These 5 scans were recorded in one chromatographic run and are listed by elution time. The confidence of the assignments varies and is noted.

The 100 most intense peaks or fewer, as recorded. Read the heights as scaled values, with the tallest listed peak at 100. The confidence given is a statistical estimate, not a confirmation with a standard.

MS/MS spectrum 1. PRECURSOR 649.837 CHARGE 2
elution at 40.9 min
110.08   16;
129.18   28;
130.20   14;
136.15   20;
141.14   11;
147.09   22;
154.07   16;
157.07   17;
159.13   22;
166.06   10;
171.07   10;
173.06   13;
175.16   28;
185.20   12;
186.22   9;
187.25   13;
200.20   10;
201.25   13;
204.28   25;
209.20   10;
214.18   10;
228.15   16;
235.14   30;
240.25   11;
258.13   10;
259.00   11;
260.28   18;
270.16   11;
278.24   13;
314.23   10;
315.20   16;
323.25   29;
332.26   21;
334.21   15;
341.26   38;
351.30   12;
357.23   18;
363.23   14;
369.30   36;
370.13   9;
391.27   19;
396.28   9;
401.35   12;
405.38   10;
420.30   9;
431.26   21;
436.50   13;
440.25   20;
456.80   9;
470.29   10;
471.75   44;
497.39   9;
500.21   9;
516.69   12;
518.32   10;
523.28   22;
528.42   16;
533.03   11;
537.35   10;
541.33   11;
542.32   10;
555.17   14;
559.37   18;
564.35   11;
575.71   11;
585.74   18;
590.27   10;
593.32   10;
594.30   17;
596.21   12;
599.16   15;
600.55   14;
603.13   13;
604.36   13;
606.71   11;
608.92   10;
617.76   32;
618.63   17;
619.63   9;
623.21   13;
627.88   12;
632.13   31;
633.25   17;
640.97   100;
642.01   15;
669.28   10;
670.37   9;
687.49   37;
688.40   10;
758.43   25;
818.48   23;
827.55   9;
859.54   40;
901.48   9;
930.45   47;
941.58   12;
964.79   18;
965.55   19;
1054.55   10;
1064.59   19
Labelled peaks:
147.09  y1 +K
204.28  y2 +G
332.26  y3 +Q
431.26  y4 +V
559.37  y5 +Q
687.49  y6 +Q
758.43  y7 +A
859.54  y8 +T
930.45  y9 +A
201.25  b2 +EA
270.16  b3 +S[-18.0106]
369.30  b4 +V
440.25  b5 +A
129.18  y1-H2O
314.23  y3-H2O
351.30  b4-H2O
523.28  b6-H2O
594.30  b7-H2O
173.06  a2
341.26  a4
541.33  b6 or y5-H2O
640.97  precursor-H2O(2+)
370.13  b4 isotope
688.40  y6 isotope
Peptide call: EAS[-18.0106]VATAQQVQGK
P(correct): 65%
Also possible: E[-18.0106]ASVATAQQVQGK [20%]; anything else [15%]
Same sequence; the site is what is uncertain.

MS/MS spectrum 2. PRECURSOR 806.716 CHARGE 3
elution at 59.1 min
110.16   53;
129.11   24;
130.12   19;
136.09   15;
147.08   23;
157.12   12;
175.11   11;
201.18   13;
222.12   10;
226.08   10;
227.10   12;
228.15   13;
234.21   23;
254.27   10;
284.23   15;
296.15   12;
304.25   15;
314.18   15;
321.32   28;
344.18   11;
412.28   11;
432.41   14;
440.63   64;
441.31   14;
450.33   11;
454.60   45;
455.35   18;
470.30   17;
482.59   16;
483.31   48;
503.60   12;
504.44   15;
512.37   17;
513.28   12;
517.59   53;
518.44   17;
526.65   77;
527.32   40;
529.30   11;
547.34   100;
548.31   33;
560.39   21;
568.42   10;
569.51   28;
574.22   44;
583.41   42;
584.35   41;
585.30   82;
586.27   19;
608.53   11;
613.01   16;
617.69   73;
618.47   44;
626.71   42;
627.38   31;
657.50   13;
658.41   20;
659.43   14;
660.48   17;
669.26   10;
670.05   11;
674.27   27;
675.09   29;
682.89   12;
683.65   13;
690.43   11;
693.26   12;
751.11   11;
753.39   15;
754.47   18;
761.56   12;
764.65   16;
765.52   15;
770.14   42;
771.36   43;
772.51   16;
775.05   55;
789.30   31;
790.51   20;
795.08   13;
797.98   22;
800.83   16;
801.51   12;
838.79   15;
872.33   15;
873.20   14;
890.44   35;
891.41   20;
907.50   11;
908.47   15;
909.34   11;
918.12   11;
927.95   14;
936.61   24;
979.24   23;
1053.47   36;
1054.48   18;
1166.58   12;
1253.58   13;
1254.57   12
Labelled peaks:
147.08  y1 +K
234.21  y2 +S
321.32  y3 +S
450.33  y4 +E
547.34  y5 +P
789.30  y7 +NQ
890.44  y8 +T
1053.47  y9 +Y
1166.58  y10 +L
1253.58  y11 +S
254.27  b2 +RP
470.30  b4 +TN[+0.9840]
585.30  b5 +D
771.36  b6 +W
454.60  b7(2+) +H
483.31  b8(2+) +G
526.65  b9(2+) +S
583.41  b10(2+) +L
626.71  b11(2+) +S
936.61  b16(2+)
529.30  y5-H2O
753.39  b6-H2O
129.11  a1 or y1-H2O
872.33  b15(2+) or y8-H2O
908.47  b7 or y16-H2O(2+)
800.83  precursor-H2O(3+)
110.16  immonium H
136.09  immonium Y
548.31  y5 isotope
586.27  b5 isotope
772.51  b6 isotope
1054.48  y9 isotope
1254.57  y11 isotope
Peptide call: RPTN[+0.9840]DWHGSLSLYTNQPESSK
P(correct): 95%

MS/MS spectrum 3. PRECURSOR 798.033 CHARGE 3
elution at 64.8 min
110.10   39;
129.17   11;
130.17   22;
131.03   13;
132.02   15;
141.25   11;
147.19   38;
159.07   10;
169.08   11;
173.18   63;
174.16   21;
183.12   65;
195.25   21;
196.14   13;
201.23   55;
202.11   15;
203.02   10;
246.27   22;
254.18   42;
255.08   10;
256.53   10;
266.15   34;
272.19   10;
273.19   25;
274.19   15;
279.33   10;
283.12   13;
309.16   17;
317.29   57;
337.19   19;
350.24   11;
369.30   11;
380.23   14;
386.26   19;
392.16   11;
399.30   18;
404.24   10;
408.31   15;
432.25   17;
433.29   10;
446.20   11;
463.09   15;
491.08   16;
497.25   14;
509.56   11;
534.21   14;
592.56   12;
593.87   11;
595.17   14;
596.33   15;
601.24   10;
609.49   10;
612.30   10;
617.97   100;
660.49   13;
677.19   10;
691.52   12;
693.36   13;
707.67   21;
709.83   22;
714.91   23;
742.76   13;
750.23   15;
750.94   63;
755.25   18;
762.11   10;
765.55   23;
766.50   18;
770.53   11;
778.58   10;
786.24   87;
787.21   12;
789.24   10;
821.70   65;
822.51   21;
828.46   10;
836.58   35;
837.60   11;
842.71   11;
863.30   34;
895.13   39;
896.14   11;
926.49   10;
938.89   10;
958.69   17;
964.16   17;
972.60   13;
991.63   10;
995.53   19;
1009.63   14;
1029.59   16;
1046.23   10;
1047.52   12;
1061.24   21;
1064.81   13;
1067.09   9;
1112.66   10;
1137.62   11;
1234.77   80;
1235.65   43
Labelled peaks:
147.19  y1 +K
246.27  y2 +V
317.29  y3 +A
432.25  y4 +D
765.55  y7 +GLY
836.58  y8 +A
1137.62  y11 +GED
1234.77  y12 +P
617.97  y12(2+)
714.91  y14(2+) +GH
786.24  y16(2+) +AA
821.70  y17(2+) +A
895.13  y18(2+) +M[+15.9949]
1061.24  y20(2+) +NW[+31.9898]
201.23  b2 +LS
272.19  b3 +A
386.26  b4 +N
129.17  y1-H2O
130.17  y1-NH3
183.12  b2-H2O
254.18  b3-H2O
369.30  b4-NH3
173.18  a2
110.10  immonium H
837.60  y8 isotope
1235.65  y12 isotope
Peptide call: LSANW[+31.9898]M[+15.9949]AAAGHPGEDAGLYDAVK
P(correct): 90%

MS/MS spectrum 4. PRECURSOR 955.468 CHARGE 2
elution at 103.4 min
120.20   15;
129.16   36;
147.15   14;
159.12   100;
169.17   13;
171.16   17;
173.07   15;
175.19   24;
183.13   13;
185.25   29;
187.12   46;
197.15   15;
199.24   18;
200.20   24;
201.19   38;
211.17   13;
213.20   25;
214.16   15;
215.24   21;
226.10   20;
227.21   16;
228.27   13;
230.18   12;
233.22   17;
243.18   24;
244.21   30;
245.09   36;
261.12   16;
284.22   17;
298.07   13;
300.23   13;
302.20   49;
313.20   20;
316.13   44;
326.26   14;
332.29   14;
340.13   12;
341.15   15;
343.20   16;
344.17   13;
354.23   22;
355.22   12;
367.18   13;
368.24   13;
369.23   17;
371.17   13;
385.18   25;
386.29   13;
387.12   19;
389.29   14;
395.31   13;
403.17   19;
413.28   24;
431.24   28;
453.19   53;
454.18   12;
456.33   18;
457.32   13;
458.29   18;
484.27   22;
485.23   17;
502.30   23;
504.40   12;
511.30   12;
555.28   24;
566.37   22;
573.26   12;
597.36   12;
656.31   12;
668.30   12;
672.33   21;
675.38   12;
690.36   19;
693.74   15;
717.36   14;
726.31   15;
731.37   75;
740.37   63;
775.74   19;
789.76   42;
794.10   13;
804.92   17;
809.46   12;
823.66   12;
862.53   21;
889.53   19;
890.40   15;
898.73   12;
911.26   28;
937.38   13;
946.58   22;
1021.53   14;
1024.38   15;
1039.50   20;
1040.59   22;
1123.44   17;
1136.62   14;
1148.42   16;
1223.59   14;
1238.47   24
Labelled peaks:
261.12  y2 +EL
332.29  y3 +A
672.33  y6 +KLV
809.46  y7 +D[+21.9819]
1021.53  y9 +IV
511.30  y9(2+)
1136.62  y10 +D
1223.59  y11 +S
804.92  y15(2+)
862.53  y16(2+) +D
187.12  b2 +SV
302.20  b3 +D
502.30  b5 +EA
573.26  b6 +A
1238.47  b12
243.18  y2-H2O
169.17  b2-H2O
284.22  b3-H2O
484.27  b5-H2O
555.28  b6-H2O
159.12  a2
403.17  a4
413.28  y4-H2O or b4-H2O
431.24  b4 or y4
731.37  y14-H2O(2+) or b14-H2O(2+)
740.37  y14(2+) or b14(2+)
946.58  precursor-H2O(2+)
Peptide call: SVDEAANSDIVDKLVAEL + a sodium ion in place of a proton (+21.982 Da) (site open)
P(correct): 90%

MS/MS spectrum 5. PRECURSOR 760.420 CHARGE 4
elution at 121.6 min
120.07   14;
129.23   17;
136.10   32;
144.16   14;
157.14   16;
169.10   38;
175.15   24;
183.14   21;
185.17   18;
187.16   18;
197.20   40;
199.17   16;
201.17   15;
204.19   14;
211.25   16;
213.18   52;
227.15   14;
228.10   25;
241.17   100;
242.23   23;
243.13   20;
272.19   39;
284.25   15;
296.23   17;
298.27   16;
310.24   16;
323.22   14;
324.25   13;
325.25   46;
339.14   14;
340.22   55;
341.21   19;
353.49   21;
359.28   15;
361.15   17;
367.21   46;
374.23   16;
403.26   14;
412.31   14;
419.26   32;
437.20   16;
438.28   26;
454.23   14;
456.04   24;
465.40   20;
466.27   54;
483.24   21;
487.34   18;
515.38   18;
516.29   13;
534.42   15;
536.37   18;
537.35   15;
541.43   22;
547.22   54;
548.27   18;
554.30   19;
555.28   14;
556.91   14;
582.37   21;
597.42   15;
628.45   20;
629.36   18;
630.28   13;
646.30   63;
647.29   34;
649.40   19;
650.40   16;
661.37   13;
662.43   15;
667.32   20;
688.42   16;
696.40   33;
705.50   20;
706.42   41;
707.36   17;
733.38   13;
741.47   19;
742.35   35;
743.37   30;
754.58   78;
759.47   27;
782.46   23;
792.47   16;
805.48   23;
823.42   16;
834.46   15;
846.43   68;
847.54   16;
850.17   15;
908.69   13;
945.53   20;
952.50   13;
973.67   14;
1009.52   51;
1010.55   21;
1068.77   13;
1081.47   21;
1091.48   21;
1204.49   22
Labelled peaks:
175.15  y1 +R
272.19  y2 +P
419.26  y3 +M[+15.9949]
547.22  y4 +Q
646.30  y5 +V
846.43  y7 +SI
1009.52  y8 +Y
241.17  b2 +[+26.0157]-TL
340.22  b3 +V
437.20  b4 +P
536.37  b5 +V
649.40  b6 +L
706.42  b7 +G
805.48  b8 +V
157.14  y1-H2O
742.35  y6-NH3
688.42  b7-H2O
213.18  a2
973.67  a10
136.10  immonium Y
548.27  y4 isotope
647.29  y5 isotope
707.36  b7 isotope
847.54  y7 isotope
1010.55  y8 isotope
Peptide call: [+26.0157]-TLVPVLGVPVQSAALSGVDSLYSIVQM[+15.9949]PR
P(correct): 90%

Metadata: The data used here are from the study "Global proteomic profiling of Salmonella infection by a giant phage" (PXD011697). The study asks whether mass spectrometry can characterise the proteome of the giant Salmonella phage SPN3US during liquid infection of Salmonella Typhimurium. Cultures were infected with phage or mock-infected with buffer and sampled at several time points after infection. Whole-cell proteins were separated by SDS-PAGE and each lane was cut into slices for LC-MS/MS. Recorded for this sample: organism: Salmonella enterica serovar Typhimurium; material: cells; medium: M9CA medium with glucose. Proteolysis: trypsin. Source instrument: Orbitrap Fusion Lumos. The fragment scans are low resolution (about ±0.5 m/z).